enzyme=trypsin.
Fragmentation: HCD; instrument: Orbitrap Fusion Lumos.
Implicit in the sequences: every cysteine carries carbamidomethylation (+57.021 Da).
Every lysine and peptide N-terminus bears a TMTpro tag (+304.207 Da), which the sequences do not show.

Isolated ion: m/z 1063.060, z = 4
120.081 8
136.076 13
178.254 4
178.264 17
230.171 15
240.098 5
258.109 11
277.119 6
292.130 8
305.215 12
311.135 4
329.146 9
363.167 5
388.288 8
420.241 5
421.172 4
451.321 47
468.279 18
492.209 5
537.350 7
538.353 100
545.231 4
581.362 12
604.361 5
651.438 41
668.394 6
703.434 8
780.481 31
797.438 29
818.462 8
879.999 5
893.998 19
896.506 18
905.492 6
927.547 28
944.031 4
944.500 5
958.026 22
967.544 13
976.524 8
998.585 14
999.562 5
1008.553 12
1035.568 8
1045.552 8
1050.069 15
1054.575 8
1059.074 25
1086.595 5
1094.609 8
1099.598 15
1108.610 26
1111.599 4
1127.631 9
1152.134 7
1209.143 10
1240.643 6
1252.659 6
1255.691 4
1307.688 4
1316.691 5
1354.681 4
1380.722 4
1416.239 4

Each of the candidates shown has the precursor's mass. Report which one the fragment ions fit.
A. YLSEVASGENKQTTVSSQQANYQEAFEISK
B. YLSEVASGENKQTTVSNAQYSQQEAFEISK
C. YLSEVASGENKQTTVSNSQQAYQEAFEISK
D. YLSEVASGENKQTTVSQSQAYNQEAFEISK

The answer is C.

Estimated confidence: 99%
Labelled peaks: 451.321 (y1); 538.353 (y2); 651.438 (y3); 780.481 (y4); 927.547 (y5); 998.585 (y6); 1127.631 (y7); 1255.691 (y8); 468.279 (b1); 581.362 (b2); 668.394 (b3); 797.438 (b4); 896.506 (b5); 967.544 (b6); 1054.575 (b7); 1111.599 (b8); 1240.643 (b9); 1354.681 (b10); 893.998 (b11++); 958.026 (b12++); 1008.553 (b13++); 1059.074 (b14++); 1108.610 (b15++); 1152.134 (b16++); 1209.143 (b17++); 1252.659 (b18++); 1316.691 (b19++); 1380.722 (b20++); 1416.239 (b21++); 1050.069 (b14-H2O++); 1099.598 (b15-H2O++); 1307.688 (b19-H2O++); 240.098 (int. QE-H2O); 258.109 (int. QE); 277.119 (int. FE); 292.130 (int. YQ); 311.135 (int. QEA-H2O); 329.146 (int. QEA); 363.167 (int. QAY); 421.172 (int. YQE); 492.209 (int. AYQE); 120.081 (imm. F); 136.076 (imm. Y); 305.215 (whole tag)